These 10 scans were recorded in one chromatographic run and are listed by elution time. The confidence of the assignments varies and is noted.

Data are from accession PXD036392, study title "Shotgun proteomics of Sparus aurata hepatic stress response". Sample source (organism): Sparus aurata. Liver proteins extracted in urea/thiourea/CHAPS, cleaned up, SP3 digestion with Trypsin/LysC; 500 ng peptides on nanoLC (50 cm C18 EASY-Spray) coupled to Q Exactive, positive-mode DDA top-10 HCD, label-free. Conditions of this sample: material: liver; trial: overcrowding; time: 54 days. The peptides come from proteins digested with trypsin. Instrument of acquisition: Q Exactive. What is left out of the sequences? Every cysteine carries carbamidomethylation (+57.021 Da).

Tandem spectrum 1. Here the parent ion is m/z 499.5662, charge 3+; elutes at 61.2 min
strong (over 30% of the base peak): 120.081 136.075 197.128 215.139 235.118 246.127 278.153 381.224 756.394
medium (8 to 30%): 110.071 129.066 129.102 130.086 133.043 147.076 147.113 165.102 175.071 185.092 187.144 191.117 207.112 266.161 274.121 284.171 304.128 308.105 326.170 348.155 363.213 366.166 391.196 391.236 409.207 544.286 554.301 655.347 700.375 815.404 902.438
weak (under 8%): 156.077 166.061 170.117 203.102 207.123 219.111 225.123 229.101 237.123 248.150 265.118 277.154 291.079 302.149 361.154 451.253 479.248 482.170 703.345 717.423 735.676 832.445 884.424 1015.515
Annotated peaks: 147.113 [y1 +K] | 284.171 [y2 +H] | 381.224 [y3 +P] | 191.117 [y3(2+)] | 544.286 [y4 +Y] | 700.375 [y6 +GV] | 815.404 [y7 +N(deam)] | 902.438 [y8 +S] | 1015.515 [y9 +L] | 175.071 [b2 +SS] | 482.170 [b4 +FC] | 129.102 [y1-H2O] | 130.086 [y1-NH3] | 266.161 [y2-H2O] | 363.213 [y3-H2O] | 884.424 [y8-H2O] | 304.128 [b3-H2O] | 147.076 [a2] | 361.154 [internal CLS] | 110.071 [imm(H)] | 120.081 [imm(F)] | 133.043 [imm(C(cam))] | 136.075 [imm(Y)]
Proposed sequence: SSFCLSN(deam)GVYPHK 99%
PTMs: deamidation on N7
Explained intensity: 44%

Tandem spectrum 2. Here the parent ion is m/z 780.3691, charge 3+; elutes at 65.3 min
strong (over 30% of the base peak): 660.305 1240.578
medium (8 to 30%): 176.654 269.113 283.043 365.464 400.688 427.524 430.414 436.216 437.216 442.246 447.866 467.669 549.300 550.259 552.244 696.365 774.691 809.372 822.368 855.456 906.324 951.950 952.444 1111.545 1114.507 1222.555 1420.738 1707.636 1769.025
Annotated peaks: 436.216 [y4] | 549.300 [y5 +I] | 696.365 [y6 +F] | 1111.545 [y10] | 1240.578 [y11 +E] | 951.950 [y16(2+)] | 437.216 [b4] | 552.244 [b5 +D] | 550.259 [b9(2+)] | 822.368 [b14(2+)] | 952.444 [b16(2+) +FI] | 1222.555 [y11-H2O] | 774.691 [precursor-NH3(3+)]
Proposed sequence: LGEHDIYRN(deam)EGTEQFISSSR 85%
PTMs: deamidation on N9
Explained intensity: 42%

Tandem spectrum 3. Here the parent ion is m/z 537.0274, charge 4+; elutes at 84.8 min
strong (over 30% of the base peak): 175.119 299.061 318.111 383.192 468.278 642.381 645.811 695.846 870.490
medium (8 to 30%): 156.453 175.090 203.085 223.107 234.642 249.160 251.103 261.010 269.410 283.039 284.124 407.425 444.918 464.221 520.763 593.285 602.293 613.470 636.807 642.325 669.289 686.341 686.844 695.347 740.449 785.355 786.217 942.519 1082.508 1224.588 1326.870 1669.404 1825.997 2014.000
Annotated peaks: 175.119 [y1 +R] | 468.278 [y3 +HR] | 234.642 [y3(2+)] | 464.221 [y7(2+)] | 520.763 [y8(2+) +L] | 602.293 [y9(2+) +Y] | 645.811 [y10(2+) +S] | 695.347 [y11(2+) +V] | 642.325 [b7] | 593.285 [y9-H2O(2+)] | 636.807 [y10-H2O(2+)] | 686.341 [y11-H2O(2+)] | 686.844 [y11-H2O(2+) iso1] | 695.846 [y11(2+) iso1]
Proposed sequence: AGQQLSGIVSYLNETDHRR picked at isotope +1 90%
PTMs: none
Explained intensity: 41%

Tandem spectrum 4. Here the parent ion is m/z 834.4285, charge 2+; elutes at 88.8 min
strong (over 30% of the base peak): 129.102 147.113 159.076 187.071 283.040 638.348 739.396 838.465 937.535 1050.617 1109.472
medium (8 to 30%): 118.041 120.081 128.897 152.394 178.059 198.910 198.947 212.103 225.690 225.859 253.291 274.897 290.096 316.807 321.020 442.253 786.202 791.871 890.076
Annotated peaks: 147.113 [y1 +K] | 638.348 [y5] | 739.396 [y6 +T] | 838.465 [y7 +V] | 937.535 [y8 +V] | 1050.617 [y9 +L] | 187.071 [b2 +GE] | 129.102 [y1-H2O] | 159.076 [a2] | 290.096 [internal SDS]
Proposed sequence: GEASDSALVVTYSQLK 90%
PTMs: none
Explained intensity: 51%

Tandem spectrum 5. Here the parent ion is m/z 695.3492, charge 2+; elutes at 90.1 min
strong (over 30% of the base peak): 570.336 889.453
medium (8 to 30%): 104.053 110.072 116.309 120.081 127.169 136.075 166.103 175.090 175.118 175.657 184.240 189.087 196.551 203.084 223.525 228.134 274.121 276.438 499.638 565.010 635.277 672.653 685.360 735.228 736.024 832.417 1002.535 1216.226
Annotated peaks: 175.118 [y1 +R] | 570.336 [y5] | 685.360 [y6 +N(deam)] | 889.453 [y8 +GF] | 1002.535 [y9 +L] | 203.084 [b2 +MA] | 274.121 [b3 +A] | 175.090 [a2] | 228.134 [internal NL] | 104.053 [imm(M)] | 120.081 [imm(F)]
Proposed sequence: MAANLGFN(deam)GPLQR 99%
PTMs: deamidation on N8
Explained intensity: 57%

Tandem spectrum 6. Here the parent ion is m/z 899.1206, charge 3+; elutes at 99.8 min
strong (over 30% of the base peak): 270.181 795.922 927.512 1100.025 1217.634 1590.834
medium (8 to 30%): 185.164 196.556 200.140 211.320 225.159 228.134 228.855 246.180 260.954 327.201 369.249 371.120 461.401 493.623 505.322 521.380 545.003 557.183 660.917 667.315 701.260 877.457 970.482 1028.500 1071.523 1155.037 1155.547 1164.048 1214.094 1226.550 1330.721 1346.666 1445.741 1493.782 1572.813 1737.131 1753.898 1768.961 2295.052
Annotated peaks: 246.180 [y2 +VK] | 1217.634 [y10] | 1330.721 [y11 +L] | 1493.782 [y12 +Y] | 1590.834 [y13 +P] | 795.922 [y13(2+)] | 1753.898 [y14 +Y] | 877.457 [y14(2+)] | 970.482 [y16(2+) +GE] | 1071.523 [y18(2+) +SN(deam)] | 1100.025 [y19(2+) +G] | 1164.048 [y20(2+) +Q] | 270.181 [b3 +GLV] | 369.249 [b4 +V] | 1572.813 [y13-H2O] | 1155.547 [y20-NH3(2+)] | 200.140 [internal VQ-CO] | 228.134 [internal VQ] | 327.201 [internal VVQ]
Proposed sequence: GLVVQGSN(deam)GEYPYLTEEERVEVVK 90%
PTMs: deamidation on N8
Explained intensity: 58%

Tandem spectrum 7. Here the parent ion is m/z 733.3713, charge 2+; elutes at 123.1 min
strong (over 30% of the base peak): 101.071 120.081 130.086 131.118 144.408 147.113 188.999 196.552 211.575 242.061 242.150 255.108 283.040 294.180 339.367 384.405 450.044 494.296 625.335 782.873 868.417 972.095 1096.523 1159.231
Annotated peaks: 147.113 [y1 +K] | 294.180 [y2 +F] | 494.296 [y4 +SL] | 625.335 [y5 +M] | 868.417 [y7 +DQ] | 1096.523 [y9 +DI] | 242.150 [b3 +GAL] | 130.086 [y1-NH3] | 101.071 [a2] | 120.081 [imm(F)]
Proposed sequence: GALQDIDQMSLFK 99%
PTMs: none
Explained intensity: 54%

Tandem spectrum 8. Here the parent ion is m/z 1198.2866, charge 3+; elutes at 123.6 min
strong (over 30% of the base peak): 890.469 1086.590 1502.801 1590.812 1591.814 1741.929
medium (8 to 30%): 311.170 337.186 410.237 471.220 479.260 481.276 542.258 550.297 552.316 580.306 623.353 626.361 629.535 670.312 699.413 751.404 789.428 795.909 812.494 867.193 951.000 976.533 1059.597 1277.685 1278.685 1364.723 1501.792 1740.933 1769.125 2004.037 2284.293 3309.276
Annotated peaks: 976.533 [y9] | 1277.685 [y12 +PGF] | 1364.723 [y13 +S] | 1590.812 [y15 +PE] | 795.909 [y15(2+)] | 626.361 [b5] | 789.428 [b6 +Y] | 890.469 [b7 +T] | 1086.590 [b9 +PV] | 471.220 [internal PSSAQ] | 542.258 [internal PSSAQA] | 1278.685 [y12 iso1] | 1591.814 [y15 iso1]
Proposed sequence: RELNIYTPVPSSAQAQFVPESPGFIQSGITTTR picked at isotope +1 90%
PTMs: none
Explained intensity: 51%

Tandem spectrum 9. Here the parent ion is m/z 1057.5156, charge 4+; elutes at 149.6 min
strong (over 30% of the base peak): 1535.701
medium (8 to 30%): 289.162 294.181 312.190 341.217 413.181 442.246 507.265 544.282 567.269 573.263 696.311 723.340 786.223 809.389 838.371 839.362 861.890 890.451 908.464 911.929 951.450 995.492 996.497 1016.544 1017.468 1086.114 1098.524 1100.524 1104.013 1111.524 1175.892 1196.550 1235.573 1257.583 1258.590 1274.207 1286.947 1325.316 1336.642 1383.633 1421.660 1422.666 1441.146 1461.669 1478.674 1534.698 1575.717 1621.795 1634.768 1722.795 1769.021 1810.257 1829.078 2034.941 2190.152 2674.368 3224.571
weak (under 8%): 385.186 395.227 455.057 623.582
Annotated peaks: 507.265 [y4] | 723.340 [y6 +SE] | 838.371 [y7 +D] | 951.450 [y8 +L] | 1098.524 [y9 +F] | 1235.573 [y10 +H] | 1461.669 [y12 +PE] | 1575.717 [y13 +N] | 1722.795 [y14 +F] | 861.890 [y14(2+)] | 1017.468 [y17(2+) +PDV] | 1196.550 [y20(2+) +WAT] | 908.464 [b17-H2O(2+)] | 294.181 [internal TPI-H2O] | 312.190 [internal TPI] | 544.282 [internal PITTM] | 573.263 [internal PDVFN]
Proposed sequence: GTPITTMLATVLFDKDEWATPDVFNPEHFLDSEGQFR picked at isotope +2 90%
PTMs: none
Explained intensity: 32%

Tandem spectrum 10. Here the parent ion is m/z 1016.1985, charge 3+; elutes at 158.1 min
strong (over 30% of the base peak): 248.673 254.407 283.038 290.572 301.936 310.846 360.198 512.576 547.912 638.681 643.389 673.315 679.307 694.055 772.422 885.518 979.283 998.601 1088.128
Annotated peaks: 360.198 [y3 +NAR] | 643.389 [y6 +GLI] | 772.422 [y7 +E] | 885.518 [y8 +L] | 998.601 [y9 +I]
Proposed sequence: MAQAFN(deam)TTVAALEDELTQLILEGLINAR 35%; or MAQAFNTTVAALEDELTQ(deam)LILEGLINAR 10%; or MAQ(deam)AFNTTVAALEDELTQLILEGLINAR 10%; or MAQAFNTTVAALEDELTQLILEGLINAR picked at isotope +1 5%
The extra dalton could be deamidation or an isotope peak.